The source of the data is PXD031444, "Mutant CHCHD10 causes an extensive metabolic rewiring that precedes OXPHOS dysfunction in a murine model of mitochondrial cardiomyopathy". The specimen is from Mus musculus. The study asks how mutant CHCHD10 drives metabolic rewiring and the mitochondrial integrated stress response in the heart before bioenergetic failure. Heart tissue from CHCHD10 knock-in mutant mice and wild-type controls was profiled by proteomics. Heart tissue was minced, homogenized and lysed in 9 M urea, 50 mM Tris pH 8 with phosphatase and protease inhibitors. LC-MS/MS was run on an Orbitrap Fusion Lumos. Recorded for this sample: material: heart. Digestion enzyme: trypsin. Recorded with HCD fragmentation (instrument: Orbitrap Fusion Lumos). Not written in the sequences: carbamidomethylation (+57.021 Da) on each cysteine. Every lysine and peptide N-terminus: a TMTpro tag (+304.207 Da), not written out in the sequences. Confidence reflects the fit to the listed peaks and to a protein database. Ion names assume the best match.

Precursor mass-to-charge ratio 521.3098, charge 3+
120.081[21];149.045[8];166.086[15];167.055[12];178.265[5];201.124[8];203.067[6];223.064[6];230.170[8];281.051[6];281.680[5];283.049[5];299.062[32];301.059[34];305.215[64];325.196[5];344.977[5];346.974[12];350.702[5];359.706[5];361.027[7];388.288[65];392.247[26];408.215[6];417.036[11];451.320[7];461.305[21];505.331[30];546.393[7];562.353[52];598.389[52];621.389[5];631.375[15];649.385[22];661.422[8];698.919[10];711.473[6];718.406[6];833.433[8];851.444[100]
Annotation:
mz,ion
166.086,y1+ +F
598.389,y2+ +K
711.473,y3+ +L
392.247,b1+ +S
505.331,b2+ +L
562.353,b3+ +G
649.385,b4+ +S
851.444,b6+ +SD
698.919,b8++ +LK
631.375,b4-H2O+
718.406,b5-H2O+
833.433,b6-H2O+
621.389,a4+
203.067,int(SD)
546.393,int(LK)
661.422,int(DLK)
120.081,imm F
305.215,intact tag
Leading candidate: SLGSSDLKF (confidence 0.99)
PTMs: only the fixed ones
Molecular formula: C58[13C]14H118N12[15N]4O21
Monoisotopic mass: 1560.9009 Da
Error: +4.3 ppm
Protein: 3-hydroxyisobutyryl-CoA hydrolase, mitochondrial (Hibch, Q8QZS1)
Species: Mus musculus
Order not shown by the fragments: S5-D6